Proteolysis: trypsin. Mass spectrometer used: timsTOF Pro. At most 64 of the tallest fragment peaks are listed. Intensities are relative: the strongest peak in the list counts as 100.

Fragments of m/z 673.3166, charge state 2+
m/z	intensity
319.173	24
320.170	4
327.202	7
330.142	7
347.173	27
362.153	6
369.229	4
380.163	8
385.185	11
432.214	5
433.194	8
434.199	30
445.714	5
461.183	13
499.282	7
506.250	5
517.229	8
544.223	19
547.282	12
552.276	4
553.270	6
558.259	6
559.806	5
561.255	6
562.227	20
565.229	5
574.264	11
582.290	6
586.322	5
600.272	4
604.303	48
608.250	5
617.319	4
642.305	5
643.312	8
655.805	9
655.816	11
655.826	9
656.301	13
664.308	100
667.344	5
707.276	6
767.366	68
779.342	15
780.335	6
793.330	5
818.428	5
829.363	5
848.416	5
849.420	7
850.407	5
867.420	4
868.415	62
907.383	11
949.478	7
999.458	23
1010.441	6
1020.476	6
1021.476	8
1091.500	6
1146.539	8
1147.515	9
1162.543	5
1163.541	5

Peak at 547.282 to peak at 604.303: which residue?
It works out to 57.021, which fits glycine (G) (residue mass 57.021).

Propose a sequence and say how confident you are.
QAFMTYGIDGSR
Match confidence: 99%

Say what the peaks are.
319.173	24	y3
320.170	4	?
327.202	7	?
330.142	7	b3-NH3
347.173	27	b3
362.153	6	internal-FMT-H2O
369.229	4	?
380.163	8	internal-FMT
385.185	11	?
432.214	5	?
433.194	8	?
434.199	30	y4
445.714	5	?
461.183	13	b4-NH3
499.282	7	?
506.250	5	?
517.229	8	?
544.223	19	?
547.282	12	y5
552.276	4	?
553.270	6	?
558.259	6	?
559.806	5	?
561.255	6	b5-H2O
562.227	20	b5-NH3
565.229	5	?
574.264	11	?
582.290	6	?
586.322	5	?
600.272	4	y11-H2O(2+)
604.303	48	y6
608.250	5	?
617.319	4	?
642.305	5	?
643.312	8	?
655.805	9	?
655.816	11	?
655.826	9	?
656.301	13	?
664.308	100	p-H2O(2+)
667.344	5	?
707.276	6	?
767.366	68	y7
779.342	15	?
780.335	6	?
793.330	5	?
818.428	5	?
829.363	5	?
848.416	5	?
849.420	7	?
850.407	5	y8-H2O
867.420	4	?
868.415	62	y8
907.383	11	?
949.478	7	?
999.458	23	y9
1010.441	6	b9-NH3
1020.476	6	?
1021.476	8	?
1091.500	6	?
1146.539	8	y10
1147.515	9	?
1162.543	5	?
1163.541	5	?
Likely also present: AIAALNEVDMDGK (2+, m/z 673.84): b4 (327.202), y5 (565.229), y8 (907.383), y10 (1091.500), y11 (1162.543)